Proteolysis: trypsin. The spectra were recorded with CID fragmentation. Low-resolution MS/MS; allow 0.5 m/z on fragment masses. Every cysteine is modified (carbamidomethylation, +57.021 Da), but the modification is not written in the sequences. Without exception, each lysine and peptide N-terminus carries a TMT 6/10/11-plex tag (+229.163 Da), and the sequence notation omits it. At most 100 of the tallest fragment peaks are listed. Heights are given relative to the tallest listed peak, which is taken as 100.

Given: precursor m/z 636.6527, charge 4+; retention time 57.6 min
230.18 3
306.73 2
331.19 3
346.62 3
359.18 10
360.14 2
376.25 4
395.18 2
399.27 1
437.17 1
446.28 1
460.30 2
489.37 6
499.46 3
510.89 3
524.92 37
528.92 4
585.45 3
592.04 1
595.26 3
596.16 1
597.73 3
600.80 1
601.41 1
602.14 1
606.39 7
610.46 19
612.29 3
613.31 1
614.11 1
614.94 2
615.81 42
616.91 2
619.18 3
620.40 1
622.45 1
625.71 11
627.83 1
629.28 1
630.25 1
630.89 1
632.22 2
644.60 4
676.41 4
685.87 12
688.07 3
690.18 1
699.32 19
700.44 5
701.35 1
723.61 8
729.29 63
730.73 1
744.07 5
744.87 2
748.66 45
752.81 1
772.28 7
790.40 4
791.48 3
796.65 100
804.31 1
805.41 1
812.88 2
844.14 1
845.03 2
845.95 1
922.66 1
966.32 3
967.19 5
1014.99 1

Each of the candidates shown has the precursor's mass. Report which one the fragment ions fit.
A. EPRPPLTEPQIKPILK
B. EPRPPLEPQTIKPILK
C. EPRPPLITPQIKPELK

B, i.e. EPRPPLEPQTIKPILK.

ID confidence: 99%
Labelled peaks:
| m/z | ion |
|---|---|
| 331.19 | a(1) |
| 359.18 | b(1) |
| 360.14 | b(1) M+1 |
| 376.25 | y(1) |
| 489.37 | y(2) |
| 524.92 | b(7) 2+ |
| 528.92 | y(5) 2+ |
| 595.26 | b(3)-NH3 |
| 596.16 | b(3)-NH3 M+1 |
| 612.29 | b(3) |
| 613.31 | b(3) M+1 |
| 615.81 | b(12) 3+ |
| 685.87 | b(14) 3+ |
| 688.07 | b(10) 2+ |
| 699.32 | y(4) |
| 700.44 | y(4) M+1 |
| 729.29 | y(15) 3+ |
| 748.66 | y(9) 2+ |